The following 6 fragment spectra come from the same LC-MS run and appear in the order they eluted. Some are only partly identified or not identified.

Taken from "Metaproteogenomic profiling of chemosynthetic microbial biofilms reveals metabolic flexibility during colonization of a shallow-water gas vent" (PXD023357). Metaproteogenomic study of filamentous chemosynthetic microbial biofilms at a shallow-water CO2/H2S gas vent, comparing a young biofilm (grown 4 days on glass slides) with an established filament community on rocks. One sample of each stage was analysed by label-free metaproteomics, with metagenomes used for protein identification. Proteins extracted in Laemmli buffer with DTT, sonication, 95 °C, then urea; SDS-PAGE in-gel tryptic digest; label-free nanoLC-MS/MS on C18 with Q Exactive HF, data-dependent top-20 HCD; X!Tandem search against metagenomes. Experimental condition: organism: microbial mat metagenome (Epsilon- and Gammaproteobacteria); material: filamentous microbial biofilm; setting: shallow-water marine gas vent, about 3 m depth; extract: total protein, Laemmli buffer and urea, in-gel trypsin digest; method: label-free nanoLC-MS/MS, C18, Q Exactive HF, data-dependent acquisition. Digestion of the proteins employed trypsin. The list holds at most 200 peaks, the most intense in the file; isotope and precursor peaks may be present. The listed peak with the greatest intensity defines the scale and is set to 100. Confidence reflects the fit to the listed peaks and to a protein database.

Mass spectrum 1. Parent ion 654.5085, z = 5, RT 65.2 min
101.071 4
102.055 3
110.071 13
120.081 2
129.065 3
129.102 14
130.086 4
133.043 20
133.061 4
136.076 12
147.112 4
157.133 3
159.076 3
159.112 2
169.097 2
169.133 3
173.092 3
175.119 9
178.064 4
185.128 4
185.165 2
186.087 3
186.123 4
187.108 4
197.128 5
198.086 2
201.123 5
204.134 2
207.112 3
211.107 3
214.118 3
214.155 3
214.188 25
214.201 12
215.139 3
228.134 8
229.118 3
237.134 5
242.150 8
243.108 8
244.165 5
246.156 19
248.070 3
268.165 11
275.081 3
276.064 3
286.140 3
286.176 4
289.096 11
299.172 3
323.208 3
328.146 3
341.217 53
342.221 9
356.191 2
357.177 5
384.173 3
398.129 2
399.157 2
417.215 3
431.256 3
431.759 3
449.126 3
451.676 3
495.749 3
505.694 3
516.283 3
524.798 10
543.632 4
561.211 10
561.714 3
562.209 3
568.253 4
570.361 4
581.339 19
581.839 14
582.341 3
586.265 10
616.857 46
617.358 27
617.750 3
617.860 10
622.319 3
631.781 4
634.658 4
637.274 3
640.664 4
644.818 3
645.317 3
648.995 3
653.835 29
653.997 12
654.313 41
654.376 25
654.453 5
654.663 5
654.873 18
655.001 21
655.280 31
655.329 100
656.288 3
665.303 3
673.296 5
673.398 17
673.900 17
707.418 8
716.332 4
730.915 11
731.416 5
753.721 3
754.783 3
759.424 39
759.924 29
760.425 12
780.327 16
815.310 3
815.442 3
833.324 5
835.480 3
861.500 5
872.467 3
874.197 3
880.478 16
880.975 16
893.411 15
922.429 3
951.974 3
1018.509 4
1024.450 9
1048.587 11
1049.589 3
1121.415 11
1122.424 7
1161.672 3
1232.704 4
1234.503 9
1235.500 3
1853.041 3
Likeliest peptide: VHM(ox)TTSC(cam)C(cam)QINC(cam)GGQGDIAIN(deam)VQHVKPPK via the M+2 peak (0.45) / VHM(ox)TTSC(cam)C(cam)QINC(cam)GGQ(deam)GDIAINVQHVKPPK via the M+2 peak (0.15) / VHM(ox)TTSC(cam)C(cam)QINC(cam)GGQGDIAINVQ(deam)HVKPPK via the M+2 peak (0.15) / VHM(ox)TTSC(cam)C(cam)QIN(deam)C(cam)GGQGDIAINVQHVKPPK via the M+2 peak (0.10)
Assignments under the best match:
101.071 immonium Q
110.071 immonium H
129.102 y1-H2O
130.086 y1-NH3
133.043 immonium C(cam)
147.112 y1
237.134 b2
243.108 b4 2+
244.165 y2
275.081 internal-C(cam)GG
286.140 internal-GDI
323.208 y3-H2O
328.146 b6-H2O 2+
341.217 y3
342.221 y3 M+1
356.191 internal-QIN
357.177 internal-GDIA
384.173 b3
449.126 internal-C(cam)C(cam)Q
561.211 b9 2+
561.714 b9 2+ M+1
562.209 internal-C(cam)C(cam)QI
568.253 b5-H2O
586.265 b5
617.750 b10 2+
673.296 b6
754.783 b12 2+
815.310 b7-H2O
833.324 b7
1121.415 b9
1122.424 b9 M+1
1234.503 b10
1235.500 b10 M+1

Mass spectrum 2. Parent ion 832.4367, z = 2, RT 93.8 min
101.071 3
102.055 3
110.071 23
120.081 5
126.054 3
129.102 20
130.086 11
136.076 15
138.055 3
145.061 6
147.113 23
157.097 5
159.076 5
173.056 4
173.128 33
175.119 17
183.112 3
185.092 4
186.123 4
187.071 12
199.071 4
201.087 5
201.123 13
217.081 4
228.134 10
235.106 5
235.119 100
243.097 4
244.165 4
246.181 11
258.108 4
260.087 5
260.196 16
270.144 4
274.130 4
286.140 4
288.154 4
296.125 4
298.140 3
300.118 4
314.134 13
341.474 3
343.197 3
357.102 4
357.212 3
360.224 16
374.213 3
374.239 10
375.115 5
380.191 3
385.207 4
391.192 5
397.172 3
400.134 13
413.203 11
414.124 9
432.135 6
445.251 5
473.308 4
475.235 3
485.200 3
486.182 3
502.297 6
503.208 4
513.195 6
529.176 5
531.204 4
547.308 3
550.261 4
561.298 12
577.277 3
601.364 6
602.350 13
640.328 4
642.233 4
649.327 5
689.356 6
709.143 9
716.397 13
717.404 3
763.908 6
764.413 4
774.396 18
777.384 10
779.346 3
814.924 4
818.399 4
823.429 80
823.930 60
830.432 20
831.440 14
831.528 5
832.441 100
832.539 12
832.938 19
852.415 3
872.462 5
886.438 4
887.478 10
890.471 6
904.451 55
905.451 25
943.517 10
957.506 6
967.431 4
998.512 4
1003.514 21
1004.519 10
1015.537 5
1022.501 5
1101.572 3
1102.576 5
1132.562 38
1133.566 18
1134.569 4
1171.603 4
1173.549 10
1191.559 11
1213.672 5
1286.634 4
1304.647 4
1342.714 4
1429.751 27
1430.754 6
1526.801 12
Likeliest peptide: no confident match

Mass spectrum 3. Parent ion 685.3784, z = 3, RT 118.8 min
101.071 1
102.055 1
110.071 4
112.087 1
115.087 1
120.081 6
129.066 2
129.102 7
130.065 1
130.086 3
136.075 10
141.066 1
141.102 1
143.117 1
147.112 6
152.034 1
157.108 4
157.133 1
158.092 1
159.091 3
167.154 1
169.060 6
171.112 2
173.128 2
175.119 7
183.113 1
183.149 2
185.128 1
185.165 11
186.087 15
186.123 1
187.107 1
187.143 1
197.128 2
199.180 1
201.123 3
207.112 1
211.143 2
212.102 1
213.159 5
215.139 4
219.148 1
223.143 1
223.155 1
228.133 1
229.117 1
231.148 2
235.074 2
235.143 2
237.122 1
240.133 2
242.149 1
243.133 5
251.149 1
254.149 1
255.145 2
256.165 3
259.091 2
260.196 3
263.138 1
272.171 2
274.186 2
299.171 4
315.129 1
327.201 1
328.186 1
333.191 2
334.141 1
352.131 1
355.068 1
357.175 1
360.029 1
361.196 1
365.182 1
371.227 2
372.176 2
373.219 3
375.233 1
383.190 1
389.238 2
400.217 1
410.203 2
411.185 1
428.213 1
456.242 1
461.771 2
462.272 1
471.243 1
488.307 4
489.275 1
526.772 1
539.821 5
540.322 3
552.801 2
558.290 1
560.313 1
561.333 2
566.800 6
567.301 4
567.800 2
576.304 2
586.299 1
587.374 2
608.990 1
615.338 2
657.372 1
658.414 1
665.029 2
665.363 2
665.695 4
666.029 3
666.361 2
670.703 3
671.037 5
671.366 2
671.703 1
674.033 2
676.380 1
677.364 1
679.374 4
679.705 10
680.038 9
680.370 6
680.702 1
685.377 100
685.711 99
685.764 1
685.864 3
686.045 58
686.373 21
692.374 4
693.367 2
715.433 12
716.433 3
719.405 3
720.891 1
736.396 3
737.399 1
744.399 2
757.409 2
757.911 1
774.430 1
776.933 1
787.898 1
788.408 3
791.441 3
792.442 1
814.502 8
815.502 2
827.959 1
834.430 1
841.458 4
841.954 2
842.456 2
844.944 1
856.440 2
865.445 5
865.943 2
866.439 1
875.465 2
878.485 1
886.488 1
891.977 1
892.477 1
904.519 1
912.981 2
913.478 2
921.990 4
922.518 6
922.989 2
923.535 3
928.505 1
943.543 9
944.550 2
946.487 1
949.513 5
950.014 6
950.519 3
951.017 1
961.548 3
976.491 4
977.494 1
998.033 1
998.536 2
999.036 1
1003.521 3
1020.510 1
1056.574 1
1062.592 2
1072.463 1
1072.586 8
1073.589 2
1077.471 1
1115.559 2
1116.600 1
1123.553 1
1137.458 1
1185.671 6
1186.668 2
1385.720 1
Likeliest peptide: unassigned

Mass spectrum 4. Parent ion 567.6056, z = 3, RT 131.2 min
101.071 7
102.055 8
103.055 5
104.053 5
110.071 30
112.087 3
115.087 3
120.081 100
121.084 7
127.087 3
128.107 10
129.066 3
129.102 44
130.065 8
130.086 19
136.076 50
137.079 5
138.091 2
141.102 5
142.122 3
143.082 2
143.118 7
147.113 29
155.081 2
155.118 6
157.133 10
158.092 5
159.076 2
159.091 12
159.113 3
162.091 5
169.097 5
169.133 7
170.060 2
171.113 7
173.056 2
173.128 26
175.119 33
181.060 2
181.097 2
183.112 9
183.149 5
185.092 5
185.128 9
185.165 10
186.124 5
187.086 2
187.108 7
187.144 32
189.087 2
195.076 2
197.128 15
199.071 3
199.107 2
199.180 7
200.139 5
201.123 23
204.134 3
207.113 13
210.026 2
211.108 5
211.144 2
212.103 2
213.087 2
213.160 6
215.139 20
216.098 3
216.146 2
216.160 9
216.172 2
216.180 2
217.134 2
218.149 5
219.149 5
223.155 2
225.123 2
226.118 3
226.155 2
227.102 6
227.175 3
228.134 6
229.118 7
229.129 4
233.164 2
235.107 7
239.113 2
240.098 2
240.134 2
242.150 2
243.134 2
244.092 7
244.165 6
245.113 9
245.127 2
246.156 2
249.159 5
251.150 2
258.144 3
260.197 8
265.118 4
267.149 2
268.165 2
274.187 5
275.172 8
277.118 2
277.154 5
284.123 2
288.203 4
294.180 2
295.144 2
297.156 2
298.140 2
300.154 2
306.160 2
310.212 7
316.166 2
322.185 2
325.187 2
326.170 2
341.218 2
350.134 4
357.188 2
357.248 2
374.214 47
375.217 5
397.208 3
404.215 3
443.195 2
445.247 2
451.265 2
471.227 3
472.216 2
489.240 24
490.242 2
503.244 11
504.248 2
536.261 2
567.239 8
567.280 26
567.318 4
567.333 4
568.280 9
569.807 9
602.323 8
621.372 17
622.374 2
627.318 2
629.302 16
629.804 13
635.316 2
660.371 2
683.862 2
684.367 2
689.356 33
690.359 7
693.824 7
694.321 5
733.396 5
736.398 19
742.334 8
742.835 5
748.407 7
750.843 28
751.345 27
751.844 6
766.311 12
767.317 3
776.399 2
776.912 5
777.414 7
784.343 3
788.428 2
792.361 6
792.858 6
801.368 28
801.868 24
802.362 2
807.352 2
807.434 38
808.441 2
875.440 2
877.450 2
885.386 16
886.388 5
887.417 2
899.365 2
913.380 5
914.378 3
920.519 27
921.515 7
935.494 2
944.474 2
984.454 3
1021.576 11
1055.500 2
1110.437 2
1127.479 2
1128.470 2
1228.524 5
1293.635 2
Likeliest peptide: VTNEWNFVSLDGAAR with a sodium ion in place of a proton (+21.982 Da) (unlocalised) (0.90)
Assignments:
112.087 immonium R-NH3
120.081 immonium F
121.084 immonium F M+1
158.092 y1-NH3
159.091 immonium W
173.128 a2
175.119 y1
183.112 b2-H2O
201.123 b2
229.129 y2-NH3
244.092 internal-DGA
245.127 y5 2+
246.156 y2
297.156 b3-H2O
298.140 b3-NH3
357.188 y4-NH3
374.214 y4
375.217 y4 M+1
471.227 y5-H2O
472.216 y5-NH3
489.240 y5
490.242 y5 M+1
602.323 y6
689.356 y7
690.359 y7 M+1
693.824 y12 2+
694.321 y12 2+ M+1
742.334 y13-NH3 2+
742.835 y13-NH3 2+ M+1
750.843 y13 2+
751.345 y13 2+ M+1
751.844 y13 2+ M+2
766.311 b6
767.317 b6 M+1
788.428 y8
792.361 y14-H2O 2+
792.858 y14-H2O 2+ M+1
801.368 y14 2+
801.868 y14 2+ M+1
802.362 y14 2+ M+2
885.386 a7
886.388 a7 M+1
913.380 b7
914.378 b7 M+1
935.494 y9

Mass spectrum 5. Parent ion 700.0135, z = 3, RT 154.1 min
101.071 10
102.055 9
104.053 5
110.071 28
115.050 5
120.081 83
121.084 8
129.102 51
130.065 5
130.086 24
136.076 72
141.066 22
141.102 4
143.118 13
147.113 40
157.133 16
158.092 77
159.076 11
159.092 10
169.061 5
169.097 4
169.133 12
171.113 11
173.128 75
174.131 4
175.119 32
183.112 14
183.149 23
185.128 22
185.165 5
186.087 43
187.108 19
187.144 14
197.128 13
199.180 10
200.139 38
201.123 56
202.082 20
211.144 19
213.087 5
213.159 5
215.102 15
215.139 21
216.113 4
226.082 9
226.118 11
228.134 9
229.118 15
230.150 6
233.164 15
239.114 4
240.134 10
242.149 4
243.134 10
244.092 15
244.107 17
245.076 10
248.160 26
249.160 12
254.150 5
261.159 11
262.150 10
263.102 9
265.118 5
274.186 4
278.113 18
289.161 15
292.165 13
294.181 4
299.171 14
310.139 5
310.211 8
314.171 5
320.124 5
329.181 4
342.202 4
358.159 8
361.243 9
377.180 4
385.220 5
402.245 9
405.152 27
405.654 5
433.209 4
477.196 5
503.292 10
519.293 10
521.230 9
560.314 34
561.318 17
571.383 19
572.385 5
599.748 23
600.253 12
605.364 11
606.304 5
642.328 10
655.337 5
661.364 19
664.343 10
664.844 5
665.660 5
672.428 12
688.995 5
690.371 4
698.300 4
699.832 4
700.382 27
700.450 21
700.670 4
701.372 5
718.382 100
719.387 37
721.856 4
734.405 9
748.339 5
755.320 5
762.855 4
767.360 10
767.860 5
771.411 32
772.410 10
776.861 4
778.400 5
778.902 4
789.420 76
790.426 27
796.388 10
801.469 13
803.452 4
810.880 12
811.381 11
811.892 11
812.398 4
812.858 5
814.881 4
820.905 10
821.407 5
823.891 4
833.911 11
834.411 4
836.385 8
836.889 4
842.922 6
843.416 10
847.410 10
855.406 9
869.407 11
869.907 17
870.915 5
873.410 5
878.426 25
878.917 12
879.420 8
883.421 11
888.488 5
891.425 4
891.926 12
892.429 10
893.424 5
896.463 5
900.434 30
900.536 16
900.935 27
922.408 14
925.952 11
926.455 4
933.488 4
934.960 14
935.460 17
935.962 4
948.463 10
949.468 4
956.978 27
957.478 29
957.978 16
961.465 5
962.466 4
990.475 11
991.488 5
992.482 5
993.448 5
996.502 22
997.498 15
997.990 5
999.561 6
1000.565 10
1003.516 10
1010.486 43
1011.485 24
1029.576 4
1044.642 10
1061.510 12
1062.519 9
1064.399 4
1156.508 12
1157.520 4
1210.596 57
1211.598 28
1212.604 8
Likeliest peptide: NALDELDFLEVETPIITK, carrying a calcium ion in place of two protons (+37.947 Da) at an undetermined site (0.90)
Assignments:
102.055 immonium E
120.081 immonium F
121.084 immonium F M+1
129.102 y1-H2O
130.086 y1-NH3
147.113 y1
158.092 a2
169.061 b2-NH3
186.087 b2
230.150 y2-H2O
248.160 y2
299.171 b3
358.159 internal-LDE
361.243 y3
571.383 y5
572.385 y5 M+1
655.337 y11-H2O 2+
664.343 y11 2+
664.844 y11 2+ M+1
672.428 y6
721.856 y12 2+
778.400 y13 2+
778.902 y13 2+ M+1
801.469 y7
833.911 y14-H2O 2+
834.411 y14-H2O 2+ M+1
842.922 y14 2+
843.416 y14 2+ M+1
891.425 y15-H2O 2+
891.926 y15-NH3 2+
892.429 y15-NH3 2+ M+1
900.434 y15 2+
900.536 y8
900.935 y15 2+ M+1
948.463 y16-NH3 2+
956.978 y16 2+
957.478 y16 2+ M+1
957.978 y16 2+ M+2

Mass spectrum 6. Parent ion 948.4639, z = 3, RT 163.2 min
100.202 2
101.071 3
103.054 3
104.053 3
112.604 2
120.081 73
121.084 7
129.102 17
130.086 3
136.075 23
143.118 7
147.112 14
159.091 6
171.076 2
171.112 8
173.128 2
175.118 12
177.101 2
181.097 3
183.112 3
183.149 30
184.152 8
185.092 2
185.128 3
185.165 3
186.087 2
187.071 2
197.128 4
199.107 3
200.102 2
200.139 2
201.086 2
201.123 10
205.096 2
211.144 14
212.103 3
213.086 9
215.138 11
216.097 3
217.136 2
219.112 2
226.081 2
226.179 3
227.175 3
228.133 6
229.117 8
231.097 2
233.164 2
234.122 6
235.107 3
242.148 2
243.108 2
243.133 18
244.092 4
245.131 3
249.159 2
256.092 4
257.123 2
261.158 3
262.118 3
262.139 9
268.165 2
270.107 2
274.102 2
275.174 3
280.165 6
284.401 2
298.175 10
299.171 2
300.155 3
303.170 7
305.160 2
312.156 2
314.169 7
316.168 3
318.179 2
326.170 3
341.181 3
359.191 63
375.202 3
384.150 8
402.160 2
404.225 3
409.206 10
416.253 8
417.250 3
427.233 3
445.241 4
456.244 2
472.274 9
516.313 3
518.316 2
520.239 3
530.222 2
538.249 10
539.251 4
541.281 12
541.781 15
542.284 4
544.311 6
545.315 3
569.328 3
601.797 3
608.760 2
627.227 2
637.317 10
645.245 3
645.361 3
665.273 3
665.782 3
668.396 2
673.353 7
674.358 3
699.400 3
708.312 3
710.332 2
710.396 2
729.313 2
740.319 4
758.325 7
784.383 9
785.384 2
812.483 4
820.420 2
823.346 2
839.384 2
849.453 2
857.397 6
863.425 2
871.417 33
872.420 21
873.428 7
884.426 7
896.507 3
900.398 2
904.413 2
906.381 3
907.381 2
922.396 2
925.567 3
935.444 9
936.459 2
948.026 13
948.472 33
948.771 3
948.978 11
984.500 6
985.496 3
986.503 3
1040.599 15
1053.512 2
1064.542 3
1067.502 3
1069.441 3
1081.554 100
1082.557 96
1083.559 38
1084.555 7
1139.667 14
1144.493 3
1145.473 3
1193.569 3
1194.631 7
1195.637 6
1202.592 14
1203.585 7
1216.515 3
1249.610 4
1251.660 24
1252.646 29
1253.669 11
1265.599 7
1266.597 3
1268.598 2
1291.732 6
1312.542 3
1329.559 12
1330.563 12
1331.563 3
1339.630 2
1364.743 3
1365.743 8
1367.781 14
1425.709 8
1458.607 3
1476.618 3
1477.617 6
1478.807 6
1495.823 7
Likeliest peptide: VENTGAHDTYGAGGFLGIPISFVEFDK via the M+2 peak (0.99)
Matched intensity: 55% | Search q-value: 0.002
Assignments:
120.081 immonium F
121.084 immonium F M+1
129.102 y1-H2O
130.086 y1-NH3
136.075 immonium Y
143.118 internal-LG-CO
147.112 y1
171.112 internal-LG
177.101 internal-GF-CO
183.149 internal-IP-CO
184.152 internal-IP-CO M+1
186.087 internal-GAG
201.123 a2
205.096 internal-GF
211.144 internal-IP
216.097 internal-NT
226.081 internal-EN-H2O
229.117 b2
233.164 internal-FL-CO
235.107 internal-SF
243.108 internal-GAGG
244.092 internal-EN
261.158 internal-FL
262.118 internal-GGF
262.139 y2
268.165 internal-GIP
280.165 internal-PIS-H2O
298.175 internal-PIS
318.179 internal-GFL
375.202 internal-GGFL
402.160 internal-ENTG
409.206 y3
445.241 internal-PISF
520.239 y4-H2O
538.249 y4
539.251 y4 M+1
541.281 y9 2+
541.781 y9 2+ M+1
542.284 y9 2+ M+2
544.311 internal-PISFV
545.315 internal-PISFV M+1
608.760 b12 2+
637.317 y5
673.353 internal-PISFVE
674.358 internal-PISFVE M+1
784.383 y6
785.384 y6 M+1
871.417 y7
872.420 y7 M+1
873.428 y7 M+2
984.500 y8
985.496 y8 M+1
986.503 y8 M+2
1081.554 y9
1082.557 y9 M+1
1083.559 y9 M+2
1084.555 y9 M+3
1145.473 b11
1194.631 y10
1195.637 y10 M+1
1216.515 b12
1251.660 y11
1312.542 b14-H2O
1330.563 b14
1331.563 b14 M+1
1339.630 b26-NH3 2+
1364.743 y12
1365.743 y12 M+1
1477.617 b15